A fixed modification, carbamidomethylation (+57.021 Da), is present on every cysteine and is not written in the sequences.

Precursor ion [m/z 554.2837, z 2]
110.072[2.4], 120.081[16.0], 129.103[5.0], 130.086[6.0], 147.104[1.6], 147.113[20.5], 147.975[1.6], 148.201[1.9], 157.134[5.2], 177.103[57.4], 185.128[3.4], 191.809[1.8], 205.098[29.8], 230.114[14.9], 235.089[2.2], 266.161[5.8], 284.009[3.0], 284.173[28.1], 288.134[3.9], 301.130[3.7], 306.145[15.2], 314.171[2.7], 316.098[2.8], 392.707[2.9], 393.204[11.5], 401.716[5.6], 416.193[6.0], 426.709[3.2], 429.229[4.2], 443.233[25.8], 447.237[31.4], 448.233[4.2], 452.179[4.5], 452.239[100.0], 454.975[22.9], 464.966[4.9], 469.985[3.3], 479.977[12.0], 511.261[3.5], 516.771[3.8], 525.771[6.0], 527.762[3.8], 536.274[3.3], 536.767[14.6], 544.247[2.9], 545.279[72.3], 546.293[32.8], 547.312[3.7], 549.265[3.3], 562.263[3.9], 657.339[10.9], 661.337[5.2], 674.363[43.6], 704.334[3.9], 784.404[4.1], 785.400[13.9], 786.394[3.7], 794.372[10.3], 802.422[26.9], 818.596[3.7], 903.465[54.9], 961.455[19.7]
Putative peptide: GFTQQVYHK
Confidence in the match: 99%
Close rivals: none found
Mods: none
Chemical formula: C51H74N14O14
Theoretical neutral mass: 1106.5509 Da
Explained intensity: 79%
Bonds covered: 8 of 8
Organism: Homo sapiens
Order not shown by the fragments: none
Annotation:
| m/z | ion |
|---|---|
| 110.072 | immonium H |
| 120.081 | immonium F |
| 129.103 | y1-H2O |
| 130.086 | y1-NH3 |
| 147.113 | y1 |
| 177.103 | a2 |
| 205.098 | b2 |
| 230.114 | internal TQ |
| 266.161 | y2-H2O |
| 284.173 | y2 |
| 288.134 | b3-H2O |
| 301.130 | internal YH |
| 306.145 | b3 |
| 393.204 | y6-NH3 2+ |
| 401.716 | y6 2+ |
| 416.193 | b4-H2O |
| 429.229 | y3-H2O |
| 443.233 | y7-H2O 2+ |
| 447.237 | y3 |
| 452.239 | y7 2+ |
| 516.771 | y8-H2O 2+ |
| 525.771 | y8 2+ |
| 544.247 | b5-H2O |
| 545.279 | precursor-H2O 2+ |
| 562.263 | b5 |
| 657.339 | y5-NH3 |
| 661.337 | b6 |
| 674.363 | y5 |
| 785.400 | y6-NH3 |
| 802.422 | y6 |
| 903.465 | y7 |
| 961.455 | b8 |

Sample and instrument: Taxon: Homo sapiens. Fragment ions were generated by HCD.